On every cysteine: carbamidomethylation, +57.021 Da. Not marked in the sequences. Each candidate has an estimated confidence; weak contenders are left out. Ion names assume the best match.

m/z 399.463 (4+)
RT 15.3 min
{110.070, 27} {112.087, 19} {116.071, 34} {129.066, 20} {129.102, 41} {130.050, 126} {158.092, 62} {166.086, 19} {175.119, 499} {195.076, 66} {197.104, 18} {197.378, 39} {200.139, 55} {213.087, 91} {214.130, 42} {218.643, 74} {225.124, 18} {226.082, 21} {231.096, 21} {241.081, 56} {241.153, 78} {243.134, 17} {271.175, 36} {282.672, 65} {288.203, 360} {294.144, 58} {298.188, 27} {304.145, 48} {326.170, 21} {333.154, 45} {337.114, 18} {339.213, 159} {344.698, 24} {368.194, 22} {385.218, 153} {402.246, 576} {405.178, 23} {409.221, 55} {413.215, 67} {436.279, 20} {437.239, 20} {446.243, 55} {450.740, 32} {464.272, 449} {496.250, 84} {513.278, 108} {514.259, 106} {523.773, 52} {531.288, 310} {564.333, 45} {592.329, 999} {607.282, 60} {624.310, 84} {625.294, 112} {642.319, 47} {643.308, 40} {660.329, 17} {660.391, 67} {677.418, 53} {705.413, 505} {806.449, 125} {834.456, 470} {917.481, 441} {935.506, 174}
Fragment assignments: 175.119 (y1+ +R), 288.203 (y2+ +I), 402.246 (y3+ +N), 531.288 (y4+ +E), 660.329 (y5+ +E), 513.278 (y12+++), 214.130 (b2+ +GR), 464.272 (b4+ +LH), 592.329 (b5+ +Q), 705.413 (b6+ +L), 834.456 (b7+ +E), 935.506 (b8+ +T), 158.092 (y1-NH3+), 271.175 (y2-NH3+), 385.218 (y3-NH3+), 514.259 (y4-NH3+), 642.319 (y5-H2O+), 643.308 (y5-NH3+), 197.104 (b2-NH3+), 344.698 (b6-NH3++), 409.221 (b7-NH3++), 523.773 (b9-H2O++), 436.279 (a4+), 564.333 (a5+), 677.418 (a6+), 213.087 (int(ET-H2O)), 225.124 (int(LE-H2O)), 231.096 (int(ET)), 243.134 (int(LE)), 110.070 (immonium H), 112.087 (immonium R-NH3)
ID: GRLHQLETEENIR
Probability correct: 0.99
Alternatives: none
Modifications: none | Chemical formula: C66H111N23O23 | Cleavages seen: 11 of 12 | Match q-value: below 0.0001 | Source protein: GATA-type domain-containing protein (SMACR_09133, A0A8S8ZCD0) | Position in protein: 305-317 | Stretches of unproven order: L3-H4

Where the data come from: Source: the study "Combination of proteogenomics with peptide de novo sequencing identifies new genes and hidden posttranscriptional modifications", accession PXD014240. In terms of species, the sample is from Sordaria macrospora. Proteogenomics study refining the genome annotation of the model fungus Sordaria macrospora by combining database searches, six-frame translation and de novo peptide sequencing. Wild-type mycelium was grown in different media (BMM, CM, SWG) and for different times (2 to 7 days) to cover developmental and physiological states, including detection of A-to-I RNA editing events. Sample details: strain: R19027 (wild type); genotype: wild type; genome: PRJNA391581; material: mycelium; time: 7 days; medium: BMM liquid medium; method: trypsin digestion, pH 8. The proteins underwent trypsin digestion.